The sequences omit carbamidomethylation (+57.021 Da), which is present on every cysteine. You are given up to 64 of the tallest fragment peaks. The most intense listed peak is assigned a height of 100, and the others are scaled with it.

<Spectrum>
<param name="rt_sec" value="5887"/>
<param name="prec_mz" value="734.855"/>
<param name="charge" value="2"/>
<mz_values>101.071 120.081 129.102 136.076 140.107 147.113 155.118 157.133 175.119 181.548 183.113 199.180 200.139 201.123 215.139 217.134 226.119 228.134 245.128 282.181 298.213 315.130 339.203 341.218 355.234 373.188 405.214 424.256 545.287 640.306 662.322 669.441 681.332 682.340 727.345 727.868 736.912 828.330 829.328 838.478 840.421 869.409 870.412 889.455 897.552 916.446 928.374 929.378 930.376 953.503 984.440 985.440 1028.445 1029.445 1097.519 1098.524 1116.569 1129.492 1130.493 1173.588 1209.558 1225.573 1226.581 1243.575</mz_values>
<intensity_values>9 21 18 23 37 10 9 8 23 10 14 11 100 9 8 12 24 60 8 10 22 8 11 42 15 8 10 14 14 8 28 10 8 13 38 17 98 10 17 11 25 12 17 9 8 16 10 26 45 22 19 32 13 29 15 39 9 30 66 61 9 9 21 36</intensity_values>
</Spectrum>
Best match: NLLTVTSSDEMMK [high, 90%]
Formula: C60H105N15O23S2 | Matched intensity: 18% | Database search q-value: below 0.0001 | Species: Homo sapiens | Neutral mass: 1467.695 Da | Order taken from the database: N1-L2, T4-V5, T6-M12
Identified fragments:
| m/z | ion |
|---|---|
| 147.113 | y1 |
| 928.374 | y8 |
| 228.134 | b2 |
| 341.218 | b3 |
| 129.102 | y1-H2O |
| 424.256 | b4-H2O |
| 200.139 | a2 |
Probable second peptide in the scan: FPQLDSTSFANSR [z=2] - y1 175.119, b2 245.128, b3 373.188, y6 681.332, y8 869.409, y9 984.440, y10 1097.519, y11 1225.573

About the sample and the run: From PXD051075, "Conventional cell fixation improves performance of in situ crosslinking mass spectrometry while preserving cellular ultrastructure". Species listed for the study: Escherichia coli and Homo sapiens. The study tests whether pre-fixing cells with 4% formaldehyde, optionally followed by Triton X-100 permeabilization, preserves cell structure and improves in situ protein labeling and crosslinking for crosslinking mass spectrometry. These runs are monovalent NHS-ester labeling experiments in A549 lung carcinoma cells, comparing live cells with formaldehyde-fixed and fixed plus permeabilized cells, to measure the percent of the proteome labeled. Conditions of this sample: strain: A549; material: cells; treatment: 4% formaldehyde fixation; dose: 1 mM labeling reagent; time: 30 min labeling; medium: Ham's F-12K with 10% FBS. Protein cleavage by trypsin. Peptides were fragmented with HCD and the spectra were recorded on Orbitrap Eclipse.